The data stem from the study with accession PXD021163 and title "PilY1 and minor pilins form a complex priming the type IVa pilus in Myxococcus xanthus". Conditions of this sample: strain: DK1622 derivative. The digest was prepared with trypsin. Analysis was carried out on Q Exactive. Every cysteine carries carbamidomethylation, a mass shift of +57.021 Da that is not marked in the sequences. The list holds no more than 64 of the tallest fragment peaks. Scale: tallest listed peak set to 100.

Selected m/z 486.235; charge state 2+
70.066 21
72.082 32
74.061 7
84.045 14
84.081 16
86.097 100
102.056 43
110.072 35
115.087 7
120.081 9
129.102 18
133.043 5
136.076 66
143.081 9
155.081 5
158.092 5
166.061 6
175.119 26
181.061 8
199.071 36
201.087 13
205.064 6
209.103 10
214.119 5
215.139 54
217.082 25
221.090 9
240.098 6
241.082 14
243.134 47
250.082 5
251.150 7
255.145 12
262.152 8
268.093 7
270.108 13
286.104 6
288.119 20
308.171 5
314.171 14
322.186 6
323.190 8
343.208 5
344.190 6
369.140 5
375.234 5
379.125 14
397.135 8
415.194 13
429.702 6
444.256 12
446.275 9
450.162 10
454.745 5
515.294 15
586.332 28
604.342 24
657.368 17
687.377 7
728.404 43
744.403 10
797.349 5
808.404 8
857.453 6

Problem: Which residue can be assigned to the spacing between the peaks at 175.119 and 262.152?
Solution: Here the gap is 87.033, a match for serine (S) with its residue mass of 87.032.

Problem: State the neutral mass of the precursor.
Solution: 970.455 Da, the result of (m/z minus 1.00728) times 2.

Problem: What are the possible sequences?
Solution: YGM(ox)GTAISR
Reliability: 0.99

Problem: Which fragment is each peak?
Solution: 74.061 is immonium T, 86.097 is immonium L/I, 136.076 is immonium Y, 158.092 is y(1)-17, 175.119 is y(1), 221.090 is b(2), 262.152 is y(2), 375.234 is y(3), 446.275 is y(4), 586.332 is y(6)-18, 604.342 is y(6), 687.377 is y(7)-64, 744.403 is y(8)-64, 797.349 is b(8), 808.404 is y(8)

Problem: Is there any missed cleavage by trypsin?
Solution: None present.

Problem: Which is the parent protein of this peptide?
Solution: Pyruvate dehydrogenase E1 component subunit alpha (pdhA, Q1D8Y8), residues 194 to 202.